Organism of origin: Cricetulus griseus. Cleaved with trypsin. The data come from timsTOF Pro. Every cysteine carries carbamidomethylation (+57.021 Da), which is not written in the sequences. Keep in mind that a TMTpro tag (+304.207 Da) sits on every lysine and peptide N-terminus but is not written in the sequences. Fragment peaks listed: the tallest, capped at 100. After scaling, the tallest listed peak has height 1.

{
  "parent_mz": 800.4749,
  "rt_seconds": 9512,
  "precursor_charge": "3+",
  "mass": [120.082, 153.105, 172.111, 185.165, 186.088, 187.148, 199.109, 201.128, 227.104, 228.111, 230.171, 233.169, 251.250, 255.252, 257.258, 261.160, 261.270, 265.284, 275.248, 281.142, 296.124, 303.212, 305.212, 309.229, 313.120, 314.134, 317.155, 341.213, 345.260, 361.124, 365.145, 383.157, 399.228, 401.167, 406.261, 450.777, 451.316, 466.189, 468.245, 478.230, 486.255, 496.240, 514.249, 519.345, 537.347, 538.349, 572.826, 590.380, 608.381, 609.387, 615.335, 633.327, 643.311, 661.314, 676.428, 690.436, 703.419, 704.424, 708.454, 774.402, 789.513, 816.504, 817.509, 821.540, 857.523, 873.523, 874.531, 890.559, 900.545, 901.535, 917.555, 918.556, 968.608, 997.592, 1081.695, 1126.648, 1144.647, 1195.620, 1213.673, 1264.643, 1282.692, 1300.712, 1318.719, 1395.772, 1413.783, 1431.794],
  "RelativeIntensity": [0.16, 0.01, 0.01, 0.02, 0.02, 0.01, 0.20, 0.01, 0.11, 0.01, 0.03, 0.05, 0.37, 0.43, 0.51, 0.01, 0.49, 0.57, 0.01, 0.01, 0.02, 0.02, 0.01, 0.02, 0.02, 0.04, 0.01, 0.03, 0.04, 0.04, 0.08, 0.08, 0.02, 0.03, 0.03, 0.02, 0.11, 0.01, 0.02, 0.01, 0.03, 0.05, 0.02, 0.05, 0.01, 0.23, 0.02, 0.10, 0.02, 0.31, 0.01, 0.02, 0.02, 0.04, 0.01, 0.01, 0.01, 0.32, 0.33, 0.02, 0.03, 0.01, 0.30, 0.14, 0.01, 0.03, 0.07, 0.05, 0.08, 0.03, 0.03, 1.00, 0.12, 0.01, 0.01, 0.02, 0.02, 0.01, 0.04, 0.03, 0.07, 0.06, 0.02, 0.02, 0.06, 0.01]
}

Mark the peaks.
y1 at 451.316, y2 at 538.349, y3 at 609.387, y4 at 708.454, y5 at 821.540, y6 at 968.608, y7 at 1081.695, b1 at 406.261, b2 at 519.345, b3 at 590.380, b4 at 704.424, b5 at 817.509, b6 at 918.556, b8 at 1144.647, b10 at 1318.719, b11 at 1431.794, y4-H2O at 690.436, b6-H2O at 900.545, b6-NH3 at 901.535, b8-H2O at 1126.648, b9-H2O at 1213.673, b10-H2O at 1300.712, b11-H2O at 1413.783, a4 at 676.428, a5 at 789.513, a6 at 890.559, internal AN at 186.088, internal TP at 199.109, internal PE at 227.104, internal LF at 261.160, internal PES-H2O at 296.124, internal PES at 314.134, internal PESS at 401.167, internal PESSL at 514.249, internal PESSLF at 661.314, imm(F) at 120.082, cleaved tag at 305.212

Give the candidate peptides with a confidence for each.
{"TLANLTPESSLFIVASK": "99%"}

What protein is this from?
Glucose-6-phosphate isomerase (GPI, P50309), residues 195 to 211 (shared; other genes: 2).

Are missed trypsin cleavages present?
Missed cleavages: none.

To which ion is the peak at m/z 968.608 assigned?
The m/z 968.608 peak is y6, meaning the last 6 residues (FIVASK), charge 1+.